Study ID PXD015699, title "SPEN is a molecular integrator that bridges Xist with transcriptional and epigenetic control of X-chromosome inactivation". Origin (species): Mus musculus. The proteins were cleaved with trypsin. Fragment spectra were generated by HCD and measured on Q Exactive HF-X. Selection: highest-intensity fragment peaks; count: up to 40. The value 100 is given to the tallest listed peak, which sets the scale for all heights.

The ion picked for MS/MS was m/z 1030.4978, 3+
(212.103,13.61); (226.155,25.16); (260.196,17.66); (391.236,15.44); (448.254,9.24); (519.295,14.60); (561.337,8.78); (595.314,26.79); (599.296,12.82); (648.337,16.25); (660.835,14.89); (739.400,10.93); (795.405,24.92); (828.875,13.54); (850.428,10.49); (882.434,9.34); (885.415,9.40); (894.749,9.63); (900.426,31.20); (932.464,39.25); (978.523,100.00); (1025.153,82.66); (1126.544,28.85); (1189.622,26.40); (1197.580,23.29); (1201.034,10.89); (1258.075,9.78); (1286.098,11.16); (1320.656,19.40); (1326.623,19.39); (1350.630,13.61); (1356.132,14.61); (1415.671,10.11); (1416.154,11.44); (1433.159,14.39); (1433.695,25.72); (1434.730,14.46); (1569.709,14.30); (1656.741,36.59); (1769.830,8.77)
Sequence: KPGPPVLSSDPNMLSNEEAGHHFEQMLK (confidence 99%)
Modifications: none | Precursor mass error: -1.0 ppm | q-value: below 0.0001 | From protein: Nuclear pore complex protein Nup155 (Nup155, Q99P88) | Protein's organism: Mus musculus | Neutral mass: 3088.472 Da
Assignments: 260.196 y2, 391.236 y3, 519.295 y4, 648.337 y5, 795.405 y6, 932.464 y7, 1126.544 y9, 1197.580 y10, 599.296 y10++, 1326.623 y11, 1569.709 y13, 1656.741 y14, 828.875 y14++, 1769.830 y15, 885.415 y15++, 1201.034 y21++, 226.155 b2, 978.523 b10, 1189.622 b12, 595.314 b12++, 1320.656 b13, 660.835 b13++, 882.434 b17++, 1286.098 b24++, 212.103 internal PN, 448.254 internal PGPPV, 561.337 internal PGPPVL